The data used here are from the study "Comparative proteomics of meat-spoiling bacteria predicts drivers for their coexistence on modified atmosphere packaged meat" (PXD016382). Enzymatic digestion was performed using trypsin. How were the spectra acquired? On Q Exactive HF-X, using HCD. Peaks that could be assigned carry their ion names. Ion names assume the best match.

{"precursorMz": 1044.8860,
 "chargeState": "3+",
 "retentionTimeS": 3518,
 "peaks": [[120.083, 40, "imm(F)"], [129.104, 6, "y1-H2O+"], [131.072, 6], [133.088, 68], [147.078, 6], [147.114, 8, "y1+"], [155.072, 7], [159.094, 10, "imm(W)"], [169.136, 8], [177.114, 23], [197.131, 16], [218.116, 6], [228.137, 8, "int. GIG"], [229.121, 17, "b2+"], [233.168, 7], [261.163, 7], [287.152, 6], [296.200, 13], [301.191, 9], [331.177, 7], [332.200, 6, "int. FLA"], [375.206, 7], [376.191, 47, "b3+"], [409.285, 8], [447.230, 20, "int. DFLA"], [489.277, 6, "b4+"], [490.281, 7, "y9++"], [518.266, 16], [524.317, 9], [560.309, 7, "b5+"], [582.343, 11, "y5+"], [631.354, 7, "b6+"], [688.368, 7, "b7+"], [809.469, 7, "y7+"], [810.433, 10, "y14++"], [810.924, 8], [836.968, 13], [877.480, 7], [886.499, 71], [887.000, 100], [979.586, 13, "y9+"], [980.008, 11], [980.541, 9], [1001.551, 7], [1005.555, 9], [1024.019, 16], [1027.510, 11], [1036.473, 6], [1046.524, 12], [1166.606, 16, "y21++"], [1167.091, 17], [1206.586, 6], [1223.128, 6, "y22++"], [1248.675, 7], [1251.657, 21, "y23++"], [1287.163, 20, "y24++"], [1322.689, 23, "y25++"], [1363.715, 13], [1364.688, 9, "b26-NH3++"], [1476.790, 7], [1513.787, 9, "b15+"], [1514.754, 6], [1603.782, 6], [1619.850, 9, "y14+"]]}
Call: IDFLAAGIGNIHGAYPDNWQGLNLGHLQK (confidence 90%)
Modified residues: none; Calculated mass: 3131.5941 Da; Precursor mass error: +13.4 ppm; Backbone bonds with an ion: 12 of 28; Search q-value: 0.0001; Neutral mass: 3131.636 Da; Residues whose order the peaks leave open: I1-D2, G9-Y15, P16-Q20, G21-L22, N23-L24, G25-Q28